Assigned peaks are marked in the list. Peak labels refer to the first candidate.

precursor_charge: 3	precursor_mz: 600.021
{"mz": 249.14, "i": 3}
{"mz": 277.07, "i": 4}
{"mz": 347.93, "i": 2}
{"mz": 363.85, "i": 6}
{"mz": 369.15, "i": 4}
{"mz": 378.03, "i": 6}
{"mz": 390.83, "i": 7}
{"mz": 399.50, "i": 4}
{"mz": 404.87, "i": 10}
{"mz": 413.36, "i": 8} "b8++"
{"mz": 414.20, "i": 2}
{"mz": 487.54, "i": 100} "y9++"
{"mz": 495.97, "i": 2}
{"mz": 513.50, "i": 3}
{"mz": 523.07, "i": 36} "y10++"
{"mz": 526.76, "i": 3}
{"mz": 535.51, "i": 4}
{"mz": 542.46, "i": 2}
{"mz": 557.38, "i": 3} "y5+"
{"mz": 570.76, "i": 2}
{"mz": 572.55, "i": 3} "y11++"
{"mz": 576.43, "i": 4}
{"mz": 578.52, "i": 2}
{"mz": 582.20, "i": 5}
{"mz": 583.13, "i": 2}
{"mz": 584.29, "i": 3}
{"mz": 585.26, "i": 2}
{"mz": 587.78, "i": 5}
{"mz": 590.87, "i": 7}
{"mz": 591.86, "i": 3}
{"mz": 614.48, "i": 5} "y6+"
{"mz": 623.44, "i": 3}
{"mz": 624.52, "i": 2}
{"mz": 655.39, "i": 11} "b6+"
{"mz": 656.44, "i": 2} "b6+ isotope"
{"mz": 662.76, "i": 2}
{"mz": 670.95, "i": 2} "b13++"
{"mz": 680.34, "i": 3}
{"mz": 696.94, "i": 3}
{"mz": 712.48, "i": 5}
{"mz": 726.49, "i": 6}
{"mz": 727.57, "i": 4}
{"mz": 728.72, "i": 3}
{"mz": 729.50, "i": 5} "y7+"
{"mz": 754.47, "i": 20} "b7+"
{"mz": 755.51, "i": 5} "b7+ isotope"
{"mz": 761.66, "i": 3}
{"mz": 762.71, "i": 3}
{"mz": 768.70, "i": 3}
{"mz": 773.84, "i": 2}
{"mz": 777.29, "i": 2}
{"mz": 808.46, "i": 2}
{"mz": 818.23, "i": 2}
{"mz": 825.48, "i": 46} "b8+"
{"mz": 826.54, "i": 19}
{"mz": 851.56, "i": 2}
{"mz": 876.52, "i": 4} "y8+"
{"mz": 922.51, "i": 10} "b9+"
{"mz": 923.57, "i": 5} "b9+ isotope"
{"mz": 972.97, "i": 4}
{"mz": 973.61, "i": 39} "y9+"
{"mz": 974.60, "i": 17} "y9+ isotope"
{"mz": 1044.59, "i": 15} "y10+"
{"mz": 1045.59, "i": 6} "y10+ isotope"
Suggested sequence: LKDANIVAPFDGVIVVK (99%)
Calculated monoisotopic mass: 1797.0400 Da | Bonds covered: 8 of 16 | Measured neutral mass: 1797.041 Da

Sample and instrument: The study covers Bathymodiolus thermophilus and Bathymodiolus azoricus. Recorded for this sample: material: gill tissue. For digestion, trypsin was used. The fragment scans are low resolution (about ±0.5 m/z).